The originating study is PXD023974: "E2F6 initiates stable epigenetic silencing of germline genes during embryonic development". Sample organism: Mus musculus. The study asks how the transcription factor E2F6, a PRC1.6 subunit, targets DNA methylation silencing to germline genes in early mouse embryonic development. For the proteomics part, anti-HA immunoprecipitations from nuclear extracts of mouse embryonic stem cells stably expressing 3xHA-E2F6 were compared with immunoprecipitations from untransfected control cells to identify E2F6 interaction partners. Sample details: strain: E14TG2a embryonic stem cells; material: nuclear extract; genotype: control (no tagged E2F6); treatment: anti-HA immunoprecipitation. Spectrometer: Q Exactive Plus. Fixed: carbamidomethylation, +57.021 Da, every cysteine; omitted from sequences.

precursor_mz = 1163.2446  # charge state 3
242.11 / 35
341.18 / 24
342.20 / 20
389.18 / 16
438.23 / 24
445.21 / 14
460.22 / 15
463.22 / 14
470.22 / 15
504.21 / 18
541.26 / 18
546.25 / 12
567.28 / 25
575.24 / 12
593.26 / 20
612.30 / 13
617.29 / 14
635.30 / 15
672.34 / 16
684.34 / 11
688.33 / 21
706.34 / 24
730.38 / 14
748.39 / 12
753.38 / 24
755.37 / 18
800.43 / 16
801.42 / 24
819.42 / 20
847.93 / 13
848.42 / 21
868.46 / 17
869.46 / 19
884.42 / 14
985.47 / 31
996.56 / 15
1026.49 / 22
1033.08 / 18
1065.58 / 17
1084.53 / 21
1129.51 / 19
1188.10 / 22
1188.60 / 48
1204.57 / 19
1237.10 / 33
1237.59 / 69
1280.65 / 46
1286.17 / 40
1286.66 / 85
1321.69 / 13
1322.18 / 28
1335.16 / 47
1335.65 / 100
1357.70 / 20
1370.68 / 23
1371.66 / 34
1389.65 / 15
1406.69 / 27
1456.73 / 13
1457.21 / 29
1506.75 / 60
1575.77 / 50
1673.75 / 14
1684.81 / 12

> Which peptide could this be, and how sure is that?
ILDSFTAAPVPMSTAALKS[+79.9663]PEPVVTMSVEYQK - 95%

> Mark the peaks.
* 341.18 = internal TAAP
* 342.20 = b3
* 438.23 = y3
* 463.22 = internal LDSF
* 567.28 = y4
* 730.38 = b7-H2O
* 748.39 = b7
* 753.38 = y6
* 801.42 = b8-H2O
* 819.42 = b8
* 884.42 = y7
* 985.47 = y8
* 1084.53 = y9
* 1188.10 = y22-H3PO4++
* 1188.60 = y22-H3PO4++ M+1
* 1237.10 = y22++
* 1237.59 = y22++ M+1
* 1280.65 = y11
* 1286.17 = y24-H3PO4++
* 1286.66 = y24-H3PO4++ M+1
* 1321.69 = y25-H3PO4++
* 1322.18 = y25-H3PO4++ M+1
* 1335.16 = y24++
* 1335.65 = y24++ M+1
* 1370.68 = y25++
* 1456.73 = y27++
* 1457.21 = y27++ M+1
* 1506.75 = y13
* 1575.77 = y14-H3PO4
* 1673.75 = y14

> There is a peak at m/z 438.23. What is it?
The peak at m/z 438.23 is the ion y3, which here means the last 3 residues (YQK), charge 1+.

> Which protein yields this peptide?
Protein SON (Son, Q9QX47), residues 238 to 269.

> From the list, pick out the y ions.
y3, y4, y6, y7, y8, y9, y11, y13, y14, y22, y24, y25 and y27.

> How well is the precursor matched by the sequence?
Computed m/z 1163.2429, giving +1.5 ppm error.